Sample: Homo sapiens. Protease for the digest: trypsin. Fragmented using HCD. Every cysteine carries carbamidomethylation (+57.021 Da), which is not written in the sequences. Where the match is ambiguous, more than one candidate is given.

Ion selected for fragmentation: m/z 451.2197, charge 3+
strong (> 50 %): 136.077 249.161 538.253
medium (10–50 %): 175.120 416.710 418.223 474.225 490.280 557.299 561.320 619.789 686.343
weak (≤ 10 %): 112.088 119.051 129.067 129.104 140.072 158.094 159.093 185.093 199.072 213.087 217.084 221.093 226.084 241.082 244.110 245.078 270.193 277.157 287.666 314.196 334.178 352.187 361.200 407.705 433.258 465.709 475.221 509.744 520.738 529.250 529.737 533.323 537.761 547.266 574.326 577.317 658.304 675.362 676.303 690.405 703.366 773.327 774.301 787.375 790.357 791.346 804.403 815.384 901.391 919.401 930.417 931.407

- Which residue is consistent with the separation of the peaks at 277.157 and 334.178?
  Spacing 57.021 -> glycine (G), residue mass 57.021.

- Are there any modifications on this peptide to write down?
  Yep: deamidation on N5.

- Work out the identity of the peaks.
  175.120: y1 +R | 574.326: y4 +GWR | 287.666: y4++ | 703.366: y5 +E | 352.187: y5++ | 416.710: y6++ +E | 474.225: y7++ +N(deam) | 509.744: y8++ +A | 538.253: y9++ +G | 619.789: y10++ +Y | 277.157: b2 +LY | 334.178: b3 +G | 158.094: y1-NH3 | 314.196: y2-NH3 | 557.299: y4-NH3 | 686.343: y5-NH3 | 815.384: y6-NH3 | 407.705: y6-H2O++ | 930.417: y7-NH3 | 465.709: y7-NH3++ | 529.250: y9-H2O++ | 529.737: y9-NH3++ | 249.161: a2 | 129.067: int. GA | 217.084: int. N(deam)E-CO | 221.093: int. YG | 244.110: int. GW | 245.078: int. N(deam)E | 112.088: Imm-R-NH3 | 136.077: Imm-Y | 159.093: Imm-W

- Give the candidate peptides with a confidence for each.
  LYGAN(deam)EEGWRR
Conf.: 99%

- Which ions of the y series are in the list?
  y1, y4, y5, y6, y7, y8, y9 and y10.

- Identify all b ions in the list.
  b2 and b3.

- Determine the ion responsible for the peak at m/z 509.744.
  The m/z 509.744 peak is y8++, meaning the last 8 residues (ANEEGWRR), charge 2+.

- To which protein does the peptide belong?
  Cathepsin L2 (CTSV, O60911), residues 39 to 49.